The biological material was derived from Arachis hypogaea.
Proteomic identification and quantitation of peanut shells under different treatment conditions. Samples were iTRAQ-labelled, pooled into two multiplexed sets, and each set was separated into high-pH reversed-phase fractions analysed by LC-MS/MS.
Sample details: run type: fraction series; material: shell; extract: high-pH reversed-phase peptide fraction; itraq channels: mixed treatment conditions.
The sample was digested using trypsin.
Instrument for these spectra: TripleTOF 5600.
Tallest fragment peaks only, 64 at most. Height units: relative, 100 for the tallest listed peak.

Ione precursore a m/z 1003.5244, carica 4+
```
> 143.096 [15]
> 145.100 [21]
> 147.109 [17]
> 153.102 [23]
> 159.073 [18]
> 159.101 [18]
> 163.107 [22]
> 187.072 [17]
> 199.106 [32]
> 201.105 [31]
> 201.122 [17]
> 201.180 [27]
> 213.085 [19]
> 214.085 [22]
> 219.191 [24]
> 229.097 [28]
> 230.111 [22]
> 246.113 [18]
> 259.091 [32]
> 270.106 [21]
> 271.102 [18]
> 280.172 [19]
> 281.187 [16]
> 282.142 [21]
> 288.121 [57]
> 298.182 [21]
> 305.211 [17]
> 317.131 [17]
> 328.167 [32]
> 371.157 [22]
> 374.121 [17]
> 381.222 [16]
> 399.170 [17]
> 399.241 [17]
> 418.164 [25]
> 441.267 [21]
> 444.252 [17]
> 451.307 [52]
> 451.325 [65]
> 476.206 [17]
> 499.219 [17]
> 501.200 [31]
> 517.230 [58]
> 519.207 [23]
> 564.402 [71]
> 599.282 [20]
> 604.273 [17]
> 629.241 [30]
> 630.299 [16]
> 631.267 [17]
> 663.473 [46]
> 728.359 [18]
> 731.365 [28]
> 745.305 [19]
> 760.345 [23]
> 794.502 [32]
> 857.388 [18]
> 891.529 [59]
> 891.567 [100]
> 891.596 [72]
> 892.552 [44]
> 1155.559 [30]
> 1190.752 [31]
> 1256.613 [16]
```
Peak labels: [(451.33, "y1"), (564.40, "y2"), (663.47, "y3"), (794.50, "y4"), (891.57, "y5"), (1190.75, "y8"), (418.16, "b5"), (519.21, "b6"), (760.35, "b8"), (214.09, "b3-H2O"), (271.10, "b4-H2O"), (501.20, "b6-H2O"), (629.24, "b7-H2O"), (288.12, "GET internal"), (317.13, "GMQ internal"), (374.12, "DEE internal"), (305.21, "tag ion")]
First choice: GSSGETQITPTVVSDEEANLFGMQLASASVLPMVLK[+304.2054]
Estimated probability: 90%
Lower-ranked matches: nothing close
Modifications: an iTRAQ 8-plex tag on K36; Molecular formula: C167[13C]7H288N43[15N]O59S2; Monoisotopic mass: 4010.0535 Da; Share of listed intensity explained: 35%; Backbone bonds with an ion: 9 of 35